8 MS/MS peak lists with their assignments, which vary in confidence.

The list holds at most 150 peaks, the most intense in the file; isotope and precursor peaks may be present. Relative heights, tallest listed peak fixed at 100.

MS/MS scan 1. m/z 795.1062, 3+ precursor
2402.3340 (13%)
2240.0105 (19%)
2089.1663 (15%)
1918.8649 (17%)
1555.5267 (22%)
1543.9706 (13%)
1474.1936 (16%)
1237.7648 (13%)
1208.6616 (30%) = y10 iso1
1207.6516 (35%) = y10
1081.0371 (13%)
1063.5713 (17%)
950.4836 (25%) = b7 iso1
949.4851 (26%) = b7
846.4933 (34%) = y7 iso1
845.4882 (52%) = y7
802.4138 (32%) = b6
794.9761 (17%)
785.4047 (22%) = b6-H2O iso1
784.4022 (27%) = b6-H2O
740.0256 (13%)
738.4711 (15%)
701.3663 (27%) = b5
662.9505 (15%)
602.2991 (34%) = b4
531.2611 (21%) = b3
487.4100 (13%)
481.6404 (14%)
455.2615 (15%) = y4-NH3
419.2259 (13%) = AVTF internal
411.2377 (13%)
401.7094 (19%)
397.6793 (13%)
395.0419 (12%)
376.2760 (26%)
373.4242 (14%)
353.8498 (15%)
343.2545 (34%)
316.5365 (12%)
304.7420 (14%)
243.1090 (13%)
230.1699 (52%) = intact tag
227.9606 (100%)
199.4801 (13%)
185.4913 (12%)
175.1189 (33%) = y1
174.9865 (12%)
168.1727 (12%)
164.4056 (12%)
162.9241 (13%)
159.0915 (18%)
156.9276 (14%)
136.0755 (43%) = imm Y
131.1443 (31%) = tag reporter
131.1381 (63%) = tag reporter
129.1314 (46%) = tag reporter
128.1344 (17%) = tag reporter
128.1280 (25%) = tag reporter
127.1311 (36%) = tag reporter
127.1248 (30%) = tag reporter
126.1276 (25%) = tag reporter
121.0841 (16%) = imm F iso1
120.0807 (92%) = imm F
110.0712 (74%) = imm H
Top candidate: [TMT6plex]-ADDAVTFLLPQHPLYPLSR via the M+1 peak (prob. 0.90)
PTMs: a TMT 6/10/11-plex tag on the N-terminus
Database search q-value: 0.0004
Source protein: Detonator, isoform E (dtn, X2JEB0)

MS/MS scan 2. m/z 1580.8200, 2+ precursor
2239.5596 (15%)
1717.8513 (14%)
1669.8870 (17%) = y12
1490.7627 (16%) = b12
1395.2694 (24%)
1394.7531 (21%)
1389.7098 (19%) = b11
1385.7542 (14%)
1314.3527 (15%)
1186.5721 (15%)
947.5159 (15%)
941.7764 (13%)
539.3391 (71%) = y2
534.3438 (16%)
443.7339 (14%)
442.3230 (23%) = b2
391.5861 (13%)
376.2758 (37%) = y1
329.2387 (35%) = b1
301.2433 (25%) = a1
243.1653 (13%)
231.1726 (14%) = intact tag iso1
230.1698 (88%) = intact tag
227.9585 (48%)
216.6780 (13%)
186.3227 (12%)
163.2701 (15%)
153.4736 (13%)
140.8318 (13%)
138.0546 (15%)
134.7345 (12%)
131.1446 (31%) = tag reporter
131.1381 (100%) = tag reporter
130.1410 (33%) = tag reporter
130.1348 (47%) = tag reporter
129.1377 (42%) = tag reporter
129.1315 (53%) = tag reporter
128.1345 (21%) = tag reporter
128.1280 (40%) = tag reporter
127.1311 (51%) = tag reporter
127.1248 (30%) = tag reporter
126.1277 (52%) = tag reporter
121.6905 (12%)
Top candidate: [TMT6plex]-VLTSSDNENSLTPESTVELFLDYK[TMT6plex] via the M+1 peak (prob. 0.90)
PTMs: a TMT 6/10/11-plex tag on the N-terminus and a TMT 6/10/11-plex tag on K24
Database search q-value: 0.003

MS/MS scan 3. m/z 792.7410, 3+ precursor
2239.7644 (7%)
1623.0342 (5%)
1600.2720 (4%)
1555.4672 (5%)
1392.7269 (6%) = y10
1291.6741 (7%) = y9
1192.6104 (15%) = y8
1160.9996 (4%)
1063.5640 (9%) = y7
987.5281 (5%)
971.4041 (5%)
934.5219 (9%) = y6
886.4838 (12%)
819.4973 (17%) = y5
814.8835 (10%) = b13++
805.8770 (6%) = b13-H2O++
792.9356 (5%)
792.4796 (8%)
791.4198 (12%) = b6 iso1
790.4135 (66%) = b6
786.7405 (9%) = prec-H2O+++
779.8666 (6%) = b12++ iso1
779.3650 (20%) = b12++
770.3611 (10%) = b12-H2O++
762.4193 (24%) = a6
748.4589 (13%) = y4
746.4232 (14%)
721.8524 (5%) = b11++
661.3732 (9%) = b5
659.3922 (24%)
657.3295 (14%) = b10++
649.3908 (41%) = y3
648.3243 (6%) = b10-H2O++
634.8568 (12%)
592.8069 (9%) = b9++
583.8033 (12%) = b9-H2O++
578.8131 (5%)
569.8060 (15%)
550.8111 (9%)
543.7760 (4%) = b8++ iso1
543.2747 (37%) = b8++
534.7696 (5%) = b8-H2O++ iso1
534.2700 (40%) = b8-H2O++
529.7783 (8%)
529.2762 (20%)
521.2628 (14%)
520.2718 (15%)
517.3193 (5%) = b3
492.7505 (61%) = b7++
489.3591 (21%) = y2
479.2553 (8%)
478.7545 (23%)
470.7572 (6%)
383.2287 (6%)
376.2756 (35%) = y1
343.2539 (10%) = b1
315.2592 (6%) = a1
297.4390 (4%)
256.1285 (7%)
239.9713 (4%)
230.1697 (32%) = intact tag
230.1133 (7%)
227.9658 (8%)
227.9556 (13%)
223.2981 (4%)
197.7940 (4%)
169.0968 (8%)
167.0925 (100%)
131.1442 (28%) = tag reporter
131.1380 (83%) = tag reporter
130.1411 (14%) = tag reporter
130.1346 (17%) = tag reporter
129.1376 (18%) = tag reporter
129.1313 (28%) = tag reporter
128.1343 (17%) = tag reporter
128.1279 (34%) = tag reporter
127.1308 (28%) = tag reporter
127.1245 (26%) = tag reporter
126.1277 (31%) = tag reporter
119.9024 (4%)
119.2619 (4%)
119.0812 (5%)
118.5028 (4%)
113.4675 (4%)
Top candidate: [TMT6plex]-ISSSGEH[Carbamidomethyl]TVEEDAVC[Carbamidomethyl]LK[TMT6plex] (prob. 0.90)
PTMs: a TMT 6/10/11-plex tag on the N-terminus, carbamidomethylation on H7, carbamidomethylation on C15 and a TMT 6/10/11-plex tag on K17
Precursor mass error: -1.4 ppm
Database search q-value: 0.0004

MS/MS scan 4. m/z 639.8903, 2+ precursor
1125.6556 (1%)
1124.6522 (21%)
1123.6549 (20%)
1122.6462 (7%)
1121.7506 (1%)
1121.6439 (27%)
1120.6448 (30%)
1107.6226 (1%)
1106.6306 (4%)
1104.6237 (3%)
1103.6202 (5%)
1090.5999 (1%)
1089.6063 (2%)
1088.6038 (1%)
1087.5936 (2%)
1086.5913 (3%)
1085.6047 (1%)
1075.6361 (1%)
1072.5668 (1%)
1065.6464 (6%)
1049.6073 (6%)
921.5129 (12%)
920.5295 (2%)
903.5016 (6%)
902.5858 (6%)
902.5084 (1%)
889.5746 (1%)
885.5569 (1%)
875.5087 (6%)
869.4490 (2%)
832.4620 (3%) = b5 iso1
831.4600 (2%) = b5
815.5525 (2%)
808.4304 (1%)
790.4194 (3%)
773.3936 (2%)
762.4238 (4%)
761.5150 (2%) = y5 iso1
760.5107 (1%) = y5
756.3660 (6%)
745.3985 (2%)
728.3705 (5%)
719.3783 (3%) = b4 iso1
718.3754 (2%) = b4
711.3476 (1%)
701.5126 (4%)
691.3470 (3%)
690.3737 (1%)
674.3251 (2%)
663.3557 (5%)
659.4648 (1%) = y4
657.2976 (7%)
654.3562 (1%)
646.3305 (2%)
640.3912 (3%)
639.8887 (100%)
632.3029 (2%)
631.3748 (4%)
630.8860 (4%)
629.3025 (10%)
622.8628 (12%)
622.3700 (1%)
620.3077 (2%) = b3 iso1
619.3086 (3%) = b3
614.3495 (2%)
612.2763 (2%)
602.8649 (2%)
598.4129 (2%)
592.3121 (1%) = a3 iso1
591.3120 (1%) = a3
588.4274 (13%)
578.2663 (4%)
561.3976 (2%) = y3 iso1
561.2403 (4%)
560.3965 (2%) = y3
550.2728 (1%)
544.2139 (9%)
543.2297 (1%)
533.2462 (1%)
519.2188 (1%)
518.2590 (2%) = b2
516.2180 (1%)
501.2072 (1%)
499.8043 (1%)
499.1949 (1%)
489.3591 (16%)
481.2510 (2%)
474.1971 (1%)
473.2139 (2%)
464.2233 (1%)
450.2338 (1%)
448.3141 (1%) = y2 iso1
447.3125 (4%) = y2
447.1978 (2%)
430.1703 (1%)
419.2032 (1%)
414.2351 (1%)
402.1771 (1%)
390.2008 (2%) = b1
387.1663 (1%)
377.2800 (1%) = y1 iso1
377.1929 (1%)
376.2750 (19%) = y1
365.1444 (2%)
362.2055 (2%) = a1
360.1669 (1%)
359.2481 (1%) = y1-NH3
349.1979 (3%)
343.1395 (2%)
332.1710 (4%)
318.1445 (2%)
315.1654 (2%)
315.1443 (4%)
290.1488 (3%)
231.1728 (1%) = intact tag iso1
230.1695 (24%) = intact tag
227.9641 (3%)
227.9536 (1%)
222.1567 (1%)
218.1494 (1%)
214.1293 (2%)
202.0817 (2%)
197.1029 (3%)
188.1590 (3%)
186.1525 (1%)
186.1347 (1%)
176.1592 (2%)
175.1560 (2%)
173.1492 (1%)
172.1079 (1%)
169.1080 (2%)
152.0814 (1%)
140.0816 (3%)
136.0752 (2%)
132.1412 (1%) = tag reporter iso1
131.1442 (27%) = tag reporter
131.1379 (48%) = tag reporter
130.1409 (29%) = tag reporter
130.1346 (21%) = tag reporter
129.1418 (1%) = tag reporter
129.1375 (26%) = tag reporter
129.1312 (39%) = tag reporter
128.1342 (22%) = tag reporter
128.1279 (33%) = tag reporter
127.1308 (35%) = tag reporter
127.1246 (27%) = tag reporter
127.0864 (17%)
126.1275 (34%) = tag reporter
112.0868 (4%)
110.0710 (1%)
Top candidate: [TMT6plex]-C[Carbamidomethyl]QTVLAK[TMT6plex] via the M+1 peak (prob. 0.85)
PTMs: a TMT 6/10/11-plex tag on the N-terminus, carbamidomethylation on C1 and a TMT 6/10/11-plex tag on K7
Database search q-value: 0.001

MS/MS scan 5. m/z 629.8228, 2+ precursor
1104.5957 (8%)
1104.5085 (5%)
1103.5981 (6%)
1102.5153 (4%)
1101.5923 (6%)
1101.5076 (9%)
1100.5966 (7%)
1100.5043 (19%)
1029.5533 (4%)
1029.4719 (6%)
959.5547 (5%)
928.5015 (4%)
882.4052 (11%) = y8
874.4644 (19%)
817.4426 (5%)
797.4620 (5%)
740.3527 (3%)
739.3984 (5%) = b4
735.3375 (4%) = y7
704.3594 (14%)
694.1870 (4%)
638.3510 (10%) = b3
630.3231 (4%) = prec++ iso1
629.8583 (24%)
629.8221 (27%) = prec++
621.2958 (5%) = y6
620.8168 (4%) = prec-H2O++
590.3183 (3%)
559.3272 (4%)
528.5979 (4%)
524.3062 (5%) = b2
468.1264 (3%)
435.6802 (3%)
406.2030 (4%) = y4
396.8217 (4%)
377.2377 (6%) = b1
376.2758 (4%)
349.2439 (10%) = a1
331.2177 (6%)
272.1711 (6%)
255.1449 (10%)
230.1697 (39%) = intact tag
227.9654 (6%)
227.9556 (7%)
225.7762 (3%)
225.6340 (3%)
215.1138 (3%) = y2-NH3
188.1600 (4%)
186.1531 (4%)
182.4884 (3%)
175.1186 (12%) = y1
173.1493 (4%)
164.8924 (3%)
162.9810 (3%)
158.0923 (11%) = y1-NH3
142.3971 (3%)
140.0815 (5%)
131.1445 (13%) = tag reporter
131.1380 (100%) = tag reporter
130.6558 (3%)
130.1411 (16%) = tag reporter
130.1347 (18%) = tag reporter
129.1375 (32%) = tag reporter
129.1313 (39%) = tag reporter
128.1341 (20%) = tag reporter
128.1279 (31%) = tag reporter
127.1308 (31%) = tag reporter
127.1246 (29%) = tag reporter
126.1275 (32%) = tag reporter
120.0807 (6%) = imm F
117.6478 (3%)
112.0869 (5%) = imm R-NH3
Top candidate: [TMT6plex]-FFNTNSSGR (prob. 0.99)
PTMs: a TMT 6/10/11-plex tag on the N-terminus
Precursor mass error: +0.4 ppm
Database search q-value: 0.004
Source protein: LD17001p (rdog, Q961D3)

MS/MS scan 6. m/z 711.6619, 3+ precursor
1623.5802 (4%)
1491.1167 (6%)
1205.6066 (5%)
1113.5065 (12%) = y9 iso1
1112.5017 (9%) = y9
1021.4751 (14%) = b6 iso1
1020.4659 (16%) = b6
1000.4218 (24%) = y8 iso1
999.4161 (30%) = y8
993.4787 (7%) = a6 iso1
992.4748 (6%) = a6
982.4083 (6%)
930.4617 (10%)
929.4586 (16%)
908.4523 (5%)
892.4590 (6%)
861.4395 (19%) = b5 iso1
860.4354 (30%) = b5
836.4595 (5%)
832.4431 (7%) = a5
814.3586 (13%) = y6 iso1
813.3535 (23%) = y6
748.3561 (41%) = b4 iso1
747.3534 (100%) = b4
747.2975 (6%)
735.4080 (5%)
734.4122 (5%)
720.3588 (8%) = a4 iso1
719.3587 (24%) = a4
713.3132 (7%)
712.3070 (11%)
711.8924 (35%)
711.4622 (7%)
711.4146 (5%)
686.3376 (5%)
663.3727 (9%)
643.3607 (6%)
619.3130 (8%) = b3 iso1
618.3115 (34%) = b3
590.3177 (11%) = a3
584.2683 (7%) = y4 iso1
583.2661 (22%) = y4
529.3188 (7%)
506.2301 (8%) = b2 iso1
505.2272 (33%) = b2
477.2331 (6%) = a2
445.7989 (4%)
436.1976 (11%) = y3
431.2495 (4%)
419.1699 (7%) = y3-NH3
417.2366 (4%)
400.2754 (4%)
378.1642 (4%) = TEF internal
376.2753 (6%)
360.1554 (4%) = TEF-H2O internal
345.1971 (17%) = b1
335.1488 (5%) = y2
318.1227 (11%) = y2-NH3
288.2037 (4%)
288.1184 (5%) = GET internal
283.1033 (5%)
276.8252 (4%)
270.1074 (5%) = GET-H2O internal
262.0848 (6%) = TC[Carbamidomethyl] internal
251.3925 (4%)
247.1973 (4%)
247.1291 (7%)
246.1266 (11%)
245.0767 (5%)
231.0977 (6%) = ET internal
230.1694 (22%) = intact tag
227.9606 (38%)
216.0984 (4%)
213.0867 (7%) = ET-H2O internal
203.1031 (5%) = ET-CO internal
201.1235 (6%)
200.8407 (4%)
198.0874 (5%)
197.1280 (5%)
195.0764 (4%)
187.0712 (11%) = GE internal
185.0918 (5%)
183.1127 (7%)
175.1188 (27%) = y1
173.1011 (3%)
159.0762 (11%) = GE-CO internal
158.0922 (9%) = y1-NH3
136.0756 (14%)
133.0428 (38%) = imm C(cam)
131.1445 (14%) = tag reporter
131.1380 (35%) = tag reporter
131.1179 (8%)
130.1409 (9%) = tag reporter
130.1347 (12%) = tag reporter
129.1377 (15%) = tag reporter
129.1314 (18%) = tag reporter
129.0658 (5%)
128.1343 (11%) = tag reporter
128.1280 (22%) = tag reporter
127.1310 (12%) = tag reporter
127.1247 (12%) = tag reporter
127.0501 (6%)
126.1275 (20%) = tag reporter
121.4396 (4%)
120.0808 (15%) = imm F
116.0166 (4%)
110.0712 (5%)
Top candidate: [TMT6plex]-DC[Carbamidomethyl]LELC[Carbamidomethyl]LGETEFTC[Carbamidomethyl]R via the M+1 peak (prob. 0.50); or [TMT6plex]-DC[Carbamidomethyl]IELC[Carbamidomethyl]LGETEFTC[Carbamidomethyl]R via the M+1 peak (prob. 0.50)
The I/L forms fit the peaks equally well.

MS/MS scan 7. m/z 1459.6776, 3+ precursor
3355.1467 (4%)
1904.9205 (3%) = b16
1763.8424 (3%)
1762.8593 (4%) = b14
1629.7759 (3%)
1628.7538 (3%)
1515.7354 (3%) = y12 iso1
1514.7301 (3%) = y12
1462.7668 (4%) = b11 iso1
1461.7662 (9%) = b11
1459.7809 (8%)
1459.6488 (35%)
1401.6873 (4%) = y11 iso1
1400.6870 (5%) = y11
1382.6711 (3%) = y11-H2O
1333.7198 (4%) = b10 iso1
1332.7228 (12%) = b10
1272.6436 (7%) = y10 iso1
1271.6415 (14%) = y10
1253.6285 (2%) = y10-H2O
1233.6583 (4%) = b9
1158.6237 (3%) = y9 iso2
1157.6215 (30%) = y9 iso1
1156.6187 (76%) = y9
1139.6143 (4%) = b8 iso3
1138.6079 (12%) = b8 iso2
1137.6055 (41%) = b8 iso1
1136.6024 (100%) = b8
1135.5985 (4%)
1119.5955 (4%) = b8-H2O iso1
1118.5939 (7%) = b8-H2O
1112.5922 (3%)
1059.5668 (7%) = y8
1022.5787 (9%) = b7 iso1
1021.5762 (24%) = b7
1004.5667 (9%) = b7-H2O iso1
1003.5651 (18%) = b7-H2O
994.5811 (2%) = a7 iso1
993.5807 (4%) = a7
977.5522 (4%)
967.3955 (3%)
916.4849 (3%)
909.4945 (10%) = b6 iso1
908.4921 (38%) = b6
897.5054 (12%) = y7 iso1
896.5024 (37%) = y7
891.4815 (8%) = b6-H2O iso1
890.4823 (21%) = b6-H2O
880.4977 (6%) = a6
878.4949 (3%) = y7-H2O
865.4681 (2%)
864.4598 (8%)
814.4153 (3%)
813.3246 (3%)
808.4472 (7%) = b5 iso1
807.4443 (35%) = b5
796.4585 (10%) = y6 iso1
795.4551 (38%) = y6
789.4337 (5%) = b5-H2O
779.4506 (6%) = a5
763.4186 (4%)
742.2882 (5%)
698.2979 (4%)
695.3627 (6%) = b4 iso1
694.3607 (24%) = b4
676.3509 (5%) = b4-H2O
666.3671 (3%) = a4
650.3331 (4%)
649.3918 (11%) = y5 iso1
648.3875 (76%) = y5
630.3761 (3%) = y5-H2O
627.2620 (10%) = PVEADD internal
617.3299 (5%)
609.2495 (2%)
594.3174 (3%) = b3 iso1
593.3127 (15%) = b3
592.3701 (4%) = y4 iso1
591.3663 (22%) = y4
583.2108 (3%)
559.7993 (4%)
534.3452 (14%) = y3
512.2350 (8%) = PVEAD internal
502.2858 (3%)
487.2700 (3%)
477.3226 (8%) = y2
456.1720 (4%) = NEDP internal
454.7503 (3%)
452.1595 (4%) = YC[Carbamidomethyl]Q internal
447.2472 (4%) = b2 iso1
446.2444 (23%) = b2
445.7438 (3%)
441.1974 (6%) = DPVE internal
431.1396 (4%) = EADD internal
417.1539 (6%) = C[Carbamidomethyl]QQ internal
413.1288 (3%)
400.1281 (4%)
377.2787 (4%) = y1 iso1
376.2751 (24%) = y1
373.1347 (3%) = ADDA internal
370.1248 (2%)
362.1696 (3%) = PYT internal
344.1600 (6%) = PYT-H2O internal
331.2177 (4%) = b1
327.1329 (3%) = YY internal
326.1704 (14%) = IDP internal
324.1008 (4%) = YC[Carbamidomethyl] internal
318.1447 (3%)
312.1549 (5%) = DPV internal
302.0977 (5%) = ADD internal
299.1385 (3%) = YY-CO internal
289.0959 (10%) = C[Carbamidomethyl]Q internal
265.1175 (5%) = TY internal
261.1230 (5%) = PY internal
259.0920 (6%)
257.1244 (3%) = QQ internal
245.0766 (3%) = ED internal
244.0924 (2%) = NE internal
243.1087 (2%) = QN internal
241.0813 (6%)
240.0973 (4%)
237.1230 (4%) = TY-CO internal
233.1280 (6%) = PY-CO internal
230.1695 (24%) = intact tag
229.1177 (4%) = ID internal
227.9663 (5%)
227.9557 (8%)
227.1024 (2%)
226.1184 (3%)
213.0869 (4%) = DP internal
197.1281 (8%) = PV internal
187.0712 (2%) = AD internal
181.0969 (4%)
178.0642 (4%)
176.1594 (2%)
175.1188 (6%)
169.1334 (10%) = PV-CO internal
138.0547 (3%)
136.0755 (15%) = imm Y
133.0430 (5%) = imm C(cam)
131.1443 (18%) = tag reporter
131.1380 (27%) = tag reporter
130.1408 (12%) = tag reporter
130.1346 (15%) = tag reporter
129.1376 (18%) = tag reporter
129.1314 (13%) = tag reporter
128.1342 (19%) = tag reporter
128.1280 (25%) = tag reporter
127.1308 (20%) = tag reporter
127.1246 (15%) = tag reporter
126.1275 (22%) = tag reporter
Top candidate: [TMT6plex]-TDFTLTIDPVEADDAATYYC[Carbamidomethyl]QQNNEDPYTFGGGTK[TMT6plex] via the M+1 peak (prob. 0.75); or [TMT6plex]-TDFTLTIDPVEADDAATYYC[Carbamidomethyl]QQN[Deamidated]NEDPYTFGGGTK[TMT6plex] (prob. 0.10)
Either deamidation, or the instrument picked a heavier isotope.

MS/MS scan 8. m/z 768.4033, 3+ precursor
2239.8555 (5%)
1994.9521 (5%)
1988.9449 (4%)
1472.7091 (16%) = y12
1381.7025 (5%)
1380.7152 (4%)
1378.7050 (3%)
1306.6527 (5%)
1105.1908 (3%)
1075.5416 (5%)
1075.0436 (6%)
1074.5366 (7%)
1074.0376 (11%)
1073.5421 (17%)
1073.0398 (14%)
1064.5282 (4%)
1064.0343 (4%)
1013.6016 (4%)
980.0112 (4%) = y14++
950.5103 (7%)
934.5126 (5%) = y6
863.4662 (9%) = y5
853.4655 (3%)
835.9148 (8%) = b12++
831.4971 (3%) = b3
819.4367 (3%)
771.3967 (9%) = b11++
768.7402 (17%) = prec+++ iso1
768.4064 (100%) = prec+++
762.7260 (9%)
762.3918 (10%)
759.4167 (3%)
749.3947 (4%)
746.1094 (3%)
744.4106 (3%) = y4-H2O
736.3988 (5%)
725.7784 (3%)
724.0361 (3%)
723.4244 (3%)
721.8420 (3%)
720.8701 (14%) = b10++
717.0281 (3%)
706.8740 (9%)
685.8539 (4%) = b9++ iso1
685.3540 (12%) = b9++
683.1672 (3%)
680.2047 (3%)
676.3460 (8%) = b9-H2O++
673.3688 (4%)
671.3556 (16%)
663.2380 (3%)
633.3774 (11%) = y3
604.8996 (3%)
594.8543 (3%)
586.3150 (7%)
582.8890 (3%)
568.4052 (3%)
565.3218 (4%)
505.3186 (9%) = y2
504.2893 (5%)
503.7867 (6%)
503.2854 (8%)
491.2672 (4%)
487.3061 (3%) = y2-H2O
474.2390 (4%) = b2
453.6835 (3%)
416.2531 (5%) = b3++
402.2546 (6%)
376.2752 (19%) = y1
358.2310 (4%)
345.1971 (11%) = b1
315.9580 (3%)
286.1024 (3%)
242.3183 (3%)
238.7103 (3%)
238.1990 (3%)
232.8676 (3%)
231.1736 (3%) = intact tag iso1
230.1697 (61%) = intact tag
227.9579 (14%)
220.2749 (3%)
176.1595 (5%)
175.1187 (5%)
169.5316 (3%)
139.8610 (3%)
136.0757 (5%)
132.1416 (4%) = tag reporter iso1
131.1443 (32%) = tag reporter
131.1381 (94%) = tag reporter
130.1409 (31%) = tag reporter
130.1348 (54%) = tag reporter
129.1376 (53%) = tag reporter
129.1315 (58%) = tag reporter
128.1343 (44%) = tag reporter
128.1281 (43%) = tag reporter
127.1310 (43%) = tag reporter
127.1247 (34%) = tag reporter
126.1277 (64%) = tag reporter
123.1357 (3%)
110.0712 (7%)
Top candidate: [TMT6plex]-DEK[TMT6plex]PAEN[Ammonia-loss]GSATEQEK[TMT6plex] (prob. 0.70)

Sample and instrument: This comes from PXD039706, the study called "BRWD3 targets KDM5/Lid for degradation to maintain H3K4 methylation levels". Source organism: Drosophila melanogaster. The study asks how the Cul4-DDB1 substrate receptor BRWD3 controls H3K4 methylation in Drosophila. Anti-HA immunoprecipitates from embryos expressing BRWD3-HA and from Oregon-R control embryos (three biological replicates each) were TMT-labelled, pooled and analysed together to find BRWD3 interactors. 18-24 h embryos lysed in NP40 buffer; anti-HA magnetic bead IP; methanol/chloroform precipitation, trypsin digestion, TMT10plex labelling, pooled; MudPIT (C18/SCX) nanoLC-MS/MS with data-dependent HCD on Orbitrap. The digest was prepared with trypsin. Fragmentation by HCD; spectra measured on Orbitrap Fusion.